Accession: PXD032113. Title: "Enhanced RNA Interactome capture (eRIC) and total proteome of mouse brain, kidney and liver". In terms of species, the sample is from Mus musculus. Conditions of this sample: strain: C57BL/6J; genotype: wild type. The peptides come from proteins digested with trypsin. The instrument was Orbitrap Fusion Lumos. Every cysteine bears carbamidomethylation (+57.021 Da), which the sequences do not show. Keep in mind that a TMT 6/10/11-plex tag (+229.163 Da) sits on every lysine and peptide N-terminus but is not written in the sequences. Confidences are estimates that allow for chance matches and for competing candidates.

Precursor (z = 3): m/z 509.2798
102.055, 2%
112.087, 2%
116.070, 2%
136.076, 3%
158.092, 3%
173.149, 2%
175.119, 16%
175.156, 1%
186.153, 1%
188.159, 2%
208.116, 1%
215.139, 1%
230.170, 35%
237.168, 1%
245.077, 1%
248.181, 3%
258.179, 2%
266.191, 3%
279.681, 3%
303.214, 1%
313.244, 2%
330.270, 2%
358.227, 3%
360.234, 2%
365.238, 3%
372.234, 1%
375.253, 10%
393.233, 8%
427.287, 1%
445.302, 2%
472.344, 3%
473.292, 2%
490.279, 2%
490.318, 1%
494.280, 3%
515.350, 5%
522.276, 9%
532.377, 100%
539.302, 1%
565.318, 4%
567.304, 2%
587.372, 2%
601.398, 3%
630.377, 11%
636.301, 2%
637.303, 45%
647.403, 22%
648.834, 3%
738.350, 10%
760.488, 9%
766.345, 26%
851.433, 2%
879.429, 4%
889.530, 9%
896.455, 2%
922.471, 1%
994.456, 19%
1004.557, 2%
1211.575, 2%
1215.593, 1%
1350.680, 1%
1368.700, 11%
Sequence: YEDEIN[Deamidated]KR
How sure: 99%
Theoretical neutral mass: 1524.8190 Da
Precursor neutral mass: 1524.818 Da
Assignments: 102.055 = immonium E, 112.087 = immonium R-NH3, 136.076 = immonium Y, 158.092 = y1-NH3+, 175.119 = y1+, 230.170 = cleaved tag, 245.077 = int. ED, 258.179 = y2-NH3++, 365.238 = a1+, 372.234 = y4-NH3++, 393.233 = b1+, 473.292 = int. N[Deamidated]K, 494.280 = a2+, 515.350 = y2-NH3+, 522.276 = b2+, 532.377 = y2+, 567.304 = y7++, 630.377 = y3-NH3+, 637.303 = b3+, 647.403 = y3+, 738.350 = a4+, 760.488 = y4+, 766.345 = b4+, 851.433 = a5+, 879.429 = b5+, 889.530 = y5+, 994.456 = b6+, 1004.557 = y6+